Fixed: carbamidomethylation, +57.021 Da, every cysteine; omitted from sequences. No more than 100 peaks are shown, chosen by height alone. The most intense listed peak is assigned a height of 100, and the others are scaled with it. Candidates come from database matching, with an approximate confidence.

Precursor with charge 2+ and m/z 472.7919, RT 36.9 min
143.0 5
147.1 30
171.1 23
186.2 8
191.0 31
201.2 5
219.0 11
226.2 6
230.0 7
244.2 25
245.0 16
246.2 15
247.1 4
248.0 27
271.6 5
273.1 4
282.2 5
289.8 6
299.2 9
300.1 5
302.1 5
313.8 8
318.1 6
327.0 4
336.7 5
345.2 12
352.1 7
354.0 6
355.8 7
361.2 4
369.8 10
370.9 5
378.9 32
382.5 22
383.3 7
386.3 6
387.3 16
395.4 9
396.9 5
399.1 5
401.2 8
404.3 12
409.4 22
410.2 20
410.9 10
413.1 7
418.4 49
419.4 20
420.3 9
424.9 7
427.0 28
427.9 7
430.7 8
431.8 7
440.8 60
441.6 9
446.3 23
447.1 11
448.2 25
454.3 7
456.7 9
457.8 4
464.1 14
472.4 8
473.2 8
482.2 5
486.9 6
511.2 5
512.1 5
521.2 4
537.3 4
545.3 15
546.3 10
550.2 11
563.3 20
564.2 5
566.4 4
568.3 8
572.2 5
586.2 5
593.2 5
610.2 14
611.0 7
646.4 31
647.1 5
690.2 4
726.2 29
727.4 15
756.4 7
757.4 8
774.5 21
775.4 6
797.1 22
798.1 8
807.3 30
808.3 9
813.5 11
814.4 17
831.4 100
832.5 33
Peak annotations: 147.1 [y1]; 246.2 [y2]; 345.2 [y3]; 446.3 [y4]; 545.3 [y5]; 646.4 [y6]; 774.5 [y7]; 831.4 [y8]; 171.1 [b2]; 299.2 [b3]; 756.4 [y7-H2O]; 757.4 [y7-NH3]; 378.9 [y7-H2O²⁺]; 813.5 [y8-H2O]; 814.4 [y8-NH3]; 482.2 [b5-NH3]; 143.0 [a2]; 775.4 [y7 13C]; 832.5 [y8 13C]
Top hit: IGQTVTVVK
Estimated confidence: almost certain, 99%
Modifications: none
Molecular formula: C42H77N11O13
Explained intensity: 31%
Cleavages seen: 8 of 8
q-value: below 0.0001
Protein's organism: Filifactor alocis
Neutral mass: 943.569 Da
Order not shown by the fragments: none

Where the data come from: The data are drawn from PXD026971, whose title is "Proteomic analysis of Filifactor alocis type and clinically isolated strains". Derived from Filifactor alocis. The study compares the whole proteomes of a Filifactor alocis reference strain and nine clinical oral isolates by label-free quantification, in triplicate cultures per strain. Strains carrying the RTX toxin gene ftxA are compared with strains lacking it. Experimental condition: material: cells; medium: fastidious anaerobe agar; time: 3 days; extract: tryptic digest (PreOmics iST). Digestion enzyme: trypsin. Run on Orbitrap Fusion, fragmented with HCD. Fragment m/z values are accurate only to about 0.5.